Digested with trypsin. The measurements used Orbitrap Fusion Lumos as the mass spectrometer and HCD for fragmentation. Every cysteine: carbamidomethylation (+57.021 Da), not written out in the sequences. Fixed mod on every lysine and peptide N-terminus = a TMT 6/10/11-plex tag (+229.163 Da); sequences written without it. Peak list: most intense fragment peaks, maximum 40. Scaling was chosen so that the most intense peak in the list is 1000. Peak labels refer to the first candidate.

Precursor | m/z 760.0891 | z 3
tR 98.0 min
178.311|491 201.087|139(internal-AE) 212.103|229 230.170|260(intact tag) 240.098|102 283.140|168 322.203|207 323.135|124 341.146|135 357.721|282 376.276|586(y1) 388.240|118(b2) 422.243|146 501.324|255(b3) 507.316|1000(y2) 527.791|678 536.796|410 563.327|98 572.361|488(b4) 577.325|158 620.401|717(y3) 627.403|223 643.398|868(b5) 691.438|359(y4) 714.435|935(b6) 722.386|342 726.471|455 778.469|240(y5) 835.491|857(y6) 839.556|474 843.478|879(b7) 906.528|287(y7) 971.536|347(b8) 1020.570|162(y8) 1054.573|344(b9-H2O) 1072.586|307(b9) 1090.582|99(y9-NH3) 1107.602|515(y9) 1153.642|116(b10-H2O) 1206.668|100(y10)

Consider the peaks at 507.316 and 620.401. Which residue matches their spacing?
Difference 113.085, in line with leucine or isoleucine (L/I) (residue mass 113.084).

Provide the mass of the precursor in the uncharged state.
Evaluating 3 × (m/z − 1.00728) gives 2277.245 Da.

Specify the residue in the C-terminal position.
Lysine, K.

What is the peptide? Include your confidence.
SAIAAAEQTVSNAGSAIMK, probability 0.99

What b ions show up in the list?
b2, b3, b4, b5, b6, b7, b8 and b9.

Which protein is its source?
Uncharacterized protein AT4g17720 (dl4895c, O23612), residues 194 to 212 (not unique: other genes encoding it, 8).